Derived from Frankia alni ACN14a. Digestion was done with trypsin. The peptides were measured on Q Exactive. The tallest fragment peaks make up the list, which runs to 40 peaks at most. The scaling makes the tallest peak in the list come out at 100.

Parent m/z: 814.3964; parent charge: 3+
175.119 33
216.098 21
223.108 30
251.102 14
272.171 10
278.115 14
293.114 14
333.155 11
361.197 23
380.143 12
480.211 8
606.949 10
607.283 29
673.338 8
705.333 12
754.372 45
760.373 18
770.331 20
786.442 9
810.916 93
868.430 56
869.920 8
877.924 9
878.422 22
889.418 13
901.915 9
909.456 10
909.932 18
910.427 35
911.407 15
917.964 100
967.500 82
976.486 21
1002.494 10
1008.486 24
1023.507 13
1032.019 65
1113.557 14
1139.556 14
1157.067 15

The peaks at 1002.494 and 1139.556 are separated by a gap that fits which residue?
Here the gap is 137.062, a match for histidine (H) with its residue mass of 137.059.

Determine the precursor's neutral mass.
2440.167 Da, calculated as (m/z − 1.00728) × 3.

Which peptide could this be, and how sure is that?
GASYEVVDIPRDHLEAAQEWR
Reliability: near certain, 99%
Other candidates: none

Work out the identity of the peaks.
175.119 (y1), 216.098 (b3), 223.108 (internal SY-CO), 251.102 (internal SY), 293.114 (internal YE), 361.197 (y2), 380.143 (internal SYE), 754.372 (y12^2), 760.373 (y6), 810.916 (y13^2), 868.430 (y14^2), 889.418 (y7), 909.456 (y15-NH3^2), 917.964 (y15^2), 967.500 (y16^2), 976.486 (b18^2), 1002.494 (y8), 1023.507 (y17-NH3^2), 1032.019 (y17^2), 1113.557 (y18^2), 1139.556 (y9), 1157.067 (y19^2)